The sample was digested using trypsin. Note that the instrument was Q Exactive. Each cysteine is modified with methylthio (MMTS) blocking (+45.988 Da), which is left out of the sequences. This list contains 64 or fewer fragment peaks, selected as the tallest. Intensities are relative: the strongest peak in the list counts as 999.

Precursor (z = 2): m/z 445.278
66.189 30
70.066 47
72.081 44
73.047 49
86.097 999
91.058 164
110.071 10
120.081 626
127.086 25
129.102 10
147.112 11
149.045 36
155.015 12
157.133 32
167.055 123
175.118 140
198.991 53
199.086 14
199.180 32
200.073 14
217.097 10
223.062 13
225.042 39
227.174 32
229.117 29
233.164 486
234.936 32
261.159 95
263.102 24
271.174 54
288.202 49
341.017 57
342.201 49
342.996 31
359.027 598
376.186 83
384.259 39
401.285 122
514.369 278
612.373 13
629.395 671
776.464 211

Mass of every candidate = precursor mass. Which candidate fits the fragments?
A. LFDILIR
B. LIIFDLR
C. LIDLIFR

LFDILIR, listed as A. Series b and y, matched ions: 8 for A, 4 for B and 4 for C.

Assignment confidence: confident
Peak identities: 86.097 -> immonium L/I | 120.081 -> immonium F | 175.118 -> y1 | 199.180 -> internal-IL-CO | 227.174 -> internal-IL | 229.117 -> internal-DI | 233.164 -> a2 | 261.159 -> b2 | 263.102 -> internal-FD | 271.174 -> y2-NH3 | 288.202 -> y2 | 342.201 -> internal-DIL | 376.186 -> b3 | 384.259 -> y3-NH3 | 401.285 -> y3 | 514.369 -> y4 | 612.373 -> y5-NH3 | 629.395 -> y5 | 776.464 -> y6